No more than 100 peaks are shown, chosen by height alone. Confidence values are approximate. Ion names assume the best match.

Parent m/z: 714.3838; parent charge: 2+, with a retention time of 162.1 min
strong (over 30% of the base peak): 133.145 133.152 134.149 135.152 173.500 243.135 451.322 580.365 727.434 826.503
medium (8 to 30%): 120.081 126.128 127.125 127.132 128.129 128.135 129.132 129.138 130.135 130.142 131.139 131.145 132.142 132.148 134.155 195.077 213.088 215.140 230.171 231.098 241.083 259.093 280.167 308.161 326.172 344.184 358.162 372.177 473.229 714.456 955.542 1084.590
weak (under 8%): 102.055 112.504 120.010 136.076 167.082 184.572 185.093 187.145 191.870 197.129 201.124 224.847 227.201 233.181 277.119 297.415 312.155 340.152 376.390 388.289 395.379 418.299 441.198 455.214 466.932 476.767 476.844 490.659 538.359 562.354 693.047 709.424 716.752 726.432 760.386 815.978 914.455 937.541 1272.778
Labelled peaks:
102.06 → a1
120.08 → imm. F
126.13 → tag reporter
127.13 → tag reporter
127.13 → tag reporter
128.13 → tag reporter
128.14 → tag reporter
129.13 → tag reporter
129.14 → tag reporter
130.14 → tag reporter
130.14 → tag reporter
131.14 → tag reporter
131.15 → tag reporter
132.14 → tag reporter
132.15 → tag reporter
133.15 → tag reporter
133.15 → tag reporter
134.15 → tag reporter
134.16 → tag reporter
135.15 → tag reporter
187.15 → TL-28 internal
197.13 → TL-18 internal
213.09 → b2-18
215.14 → TL internal
231.10 → b2
241.08 → EE-18 internal
243.14 → LE internal
259.09 → EE internal
277.12 → FE internal
326.17 → b3-18
340.15 → EEV-18 internal
344.18 → b3
358.16 → EEV internal
372.18 → LEE internal
451.32 → y1
455.21 → b4-18
473.23 → b4
562.35 → y2-18
580.37 → y2
709.42 → y3-18
727.43 → y3
826.50 → y4
937.54 → y5-18
955.54 → y5
1084.59 → y6
Candidates, best first:
1. ETLEEVFEK[+304.2071] (almost certain)
Calculated mass: 1426.7516 Da; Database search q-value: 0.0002; Protein match: Nucleolin (Ncl, P09405); Protein's organism: Mus musculus; Precursor neutral mass: 1426.753 Da; Residues the ladder does not order: E1-T2

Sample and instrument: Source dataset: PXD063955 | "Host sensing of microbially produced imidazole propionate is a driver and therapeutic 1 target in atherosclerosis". Source organism: Mus musculus. The proteins underwent trypsin digestion. The measurements used Orbitrap Fusion as the mass spectrometer and HCD for fragmentation.